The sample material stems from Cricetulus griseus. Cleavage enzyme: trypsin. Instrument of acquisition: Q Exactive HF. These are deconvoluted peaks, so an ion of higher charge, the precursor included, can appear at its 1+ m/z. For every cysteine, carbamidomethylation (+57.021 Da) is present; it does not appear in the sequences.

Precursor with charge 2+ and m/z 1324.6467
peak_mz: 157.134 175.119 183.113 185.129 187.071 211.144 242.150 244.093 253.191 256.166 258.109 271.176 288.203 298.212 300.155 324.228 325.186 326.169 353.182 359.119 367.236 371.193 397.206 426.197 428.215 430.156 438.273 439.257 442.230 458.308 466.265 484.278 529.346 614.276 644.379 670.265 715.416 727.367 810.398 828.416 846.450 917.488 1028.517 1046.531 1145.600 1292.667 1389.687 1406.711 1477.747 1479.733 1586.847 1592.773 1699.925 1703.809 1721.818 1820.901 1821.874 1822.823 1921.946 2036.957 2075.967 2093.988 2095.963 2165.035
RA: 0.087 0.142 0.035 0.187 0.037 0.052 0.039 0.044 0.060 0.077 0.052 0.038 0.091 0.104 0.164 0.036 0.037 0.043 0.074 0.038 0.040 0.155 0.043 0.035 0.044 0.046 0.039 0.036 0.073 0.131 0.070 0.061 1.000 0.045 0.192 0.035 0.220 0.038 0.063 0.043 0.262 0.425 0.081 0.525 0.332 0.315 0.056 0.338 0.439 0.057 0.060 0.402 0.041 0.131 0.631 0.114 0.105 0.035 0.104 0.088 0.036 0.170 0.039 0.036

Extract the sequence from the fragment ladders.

The precursor ion at m/z 1324.6467 carries charge 2+, so its neutral mass is 2647.279 Da.

y ladder (C-terminus first), start = water + proton (19.018):
y1 175.119: +156.101 = R
y2 288.203: +113.084 = L/I
y4 458.308: +170.105 = possibly A + V, or G + L/I
y5 529.346: +71.038 = A
y6 644.379: +115.033 = D
y7 715.416: +71.037 = A
y8 846.450: +131.034 = M
y9 917.488: +71.038 = A
y10 1046.531: +129.043 = E
y11 1145.600: +99.069 = V
y12 1292.667: +147.067 = F
y13 1406.711: +114.044 = N
y14 1477.747: +71.036 = A
y15 1592.773: +115.026 = D
y16 1721.818: +129.045 = E
y17 1820.901: +99.083 = V
y18 1921.946: +101.045 = T
y19 2036.957: +115.011 = D
y20 2093.988: +57.031 = G
y21 2165.035: +71.047 = A
MH+ minus the last y ion: 483.25 = a stretch of undetermined residues

Stepping through the b ions from the N-terminus, beginning from a proton (1.007):
b2 185.129: +184.122 = possibly A + L/I
b3 298.212: +113.083 = L/I
b(n) 484.278: +186.066 = possibly W, or A + D, or E + G
b(n) 727.367: +243.089 = possibly D + Q, or E + N, or G + W
b(n) 828.416: +101.049 = T

Sequence with mass gaps: [gap 184.122]L[gap 186.066]AGDTVEDANFVEAMADA[gap 170.105]LR. Any L could be I.

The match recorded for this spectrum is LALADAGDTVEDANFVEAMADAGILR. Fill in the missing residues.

184.122 = LA (calculated 184.121)
186.066 = AD (calculated 186.064)
170.105 = GI (calculated 170.106)
Total: 2647.280 Da calculated, 2647.279 Da from the precursor.

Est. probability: 99%
Identified fragments: y5 529.35; y16 1721.82; y10 1046.53; y14 1477.75; y9 917.49; y15 1592.77; y13 1406.71; y11 1145.60; y12 1292.67; y8 846.45; y7 715.42; y6 644.38; b2 185.13; y20 2093.99; internal LAD 300.16; internal ALAD 371.19; y1 175.12; y16-H2O 1703.81; y4 458.31; y17 1820.90; b3 298.21; y18 1921.95; y2 288.20; y19 2036.96; a2 157.13; y10-H2O 1028.52; internal ALA 256.17; b5-H2O 466.27; b9-H2O 810.40; b5 484.28; y13-NH3 1389.69; internal ADA 258.11; internal EDAN 430.16; internal DAG 244.09; b9 828.42; internal AGI 242.15; internal DAGD 359.12; y2-NH3 271.18; b8 727.37; internal AD 187.07; y21 2165.04; y20-H2O 2075.97